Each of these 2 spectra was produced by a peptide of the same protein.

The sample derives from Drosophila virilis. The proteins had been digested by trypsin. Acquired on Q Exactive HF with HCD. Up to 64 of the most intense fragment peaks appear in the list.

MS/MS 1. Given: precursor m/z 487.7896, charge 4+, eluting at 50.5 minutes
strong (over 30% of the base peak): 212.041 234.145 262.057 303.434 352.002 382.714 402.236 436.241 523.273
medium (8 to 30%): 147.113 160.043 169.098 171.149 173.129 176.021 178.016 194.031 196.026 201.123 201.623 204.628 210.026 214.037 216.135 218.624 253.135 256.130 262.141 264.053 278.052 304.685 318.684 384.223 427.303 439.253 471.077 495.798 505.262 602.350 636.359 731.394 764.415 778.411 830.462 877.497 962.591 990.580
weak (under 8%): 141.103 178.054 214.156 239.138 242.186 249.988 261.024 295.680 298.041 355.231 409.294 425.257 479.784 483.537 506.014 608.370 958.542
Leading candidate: ARAHSIQIIKVESIPASK 0.99
Annotation: 141.103 (int PA-CO); 147.113 (y1); 169.098 (int PA); 173.129 (int SI-CO); 201.123 (int SI); 201.623 (y4++); 216.135 (y2-H2O); 218.624 (b4++); 234.145 (y2); 242.186 (int IK); 253.135 (b5-H2O++); 256.130 (int PAS); 262.141 (b5++); 318.684 (b6++); 355.231 (int IQI); 382.714 (b7++); 384.223 (y4-H2O); 402.236 (y4); 436.241 (b4); 439.253 (b8++); 479.784 (y9++); 483.537 (p-NH3++++); 495.798 (b9++); 505.262 (b5-H2O); 523.273 (b5); 602.350 (y6); 636.359 (b6); 731.394 (y7); 764.415 (b7); 830.462 (y8); 877.497 (b8); 958.542 (y9); 962.591 (a9); 990.580 (b9)

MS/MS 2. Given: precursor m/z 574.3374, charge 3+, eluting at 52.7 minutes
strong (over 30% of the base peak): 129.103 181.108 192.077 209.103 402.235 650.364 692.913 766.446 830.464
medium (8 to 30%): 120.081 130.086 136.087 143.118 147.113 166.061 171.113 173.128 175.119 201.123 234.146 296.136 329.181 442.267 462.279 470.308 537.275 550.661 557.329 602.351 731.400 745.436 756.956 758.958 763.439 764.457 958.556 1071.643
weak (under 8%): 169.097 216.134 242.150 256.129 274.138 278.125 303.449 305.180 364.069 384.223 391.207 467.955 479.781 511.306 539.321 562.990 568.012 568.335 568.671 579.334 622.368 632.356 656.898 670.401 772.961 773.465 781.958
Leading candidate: AHSIQIIKVESIPASK 0.99
Annotation: 129.103 (y1-H2O); 130.086 (y1-NH3); 147.113 (y1); 169.097 (int PA); 173.128 (int SI-CO); 181.108 (a2); 201.123 (int SI); 209.103 (b2); 216.134 (y2-H2O); 234.146 (y2); 242.150 (int IQ); 256.129 (int PAS); 278.125 (b3-H2O); 296.136 (b3); 305.180 (y3); 329.181 (int SIQ); 384.223 (y4-H2O); 391.207 (b4-H2O); 402.235 (y4); 442.267 (int SIQI); 479.781 (y9++); 537.275 (b5); 550.661 (y15+++); 568.335 (p-H2O+++); 568.671 (p-H2O+++ iso1); 602.351 (y6); 622.368 (a6); 632.356 (b6-H2O); 650.364 (b6); 656.898 (y12++); 731.400 (y7); 745.436 (b7-H2O); 756.956 (y14++); 763.439 (b7); 830.464 (y8); 958.556 (y9); 1071.643 (y10)

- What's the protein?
  60S ribosomal protein L18a (Dvir\GJ20900, B4LQ31).

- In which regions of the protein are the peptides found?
  ARAHSIQIIKVESIPASK (119-136), AHSIQIIKVESIPASK (121-136).

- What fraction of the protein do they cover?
  10%, that is 18 of 177 residues.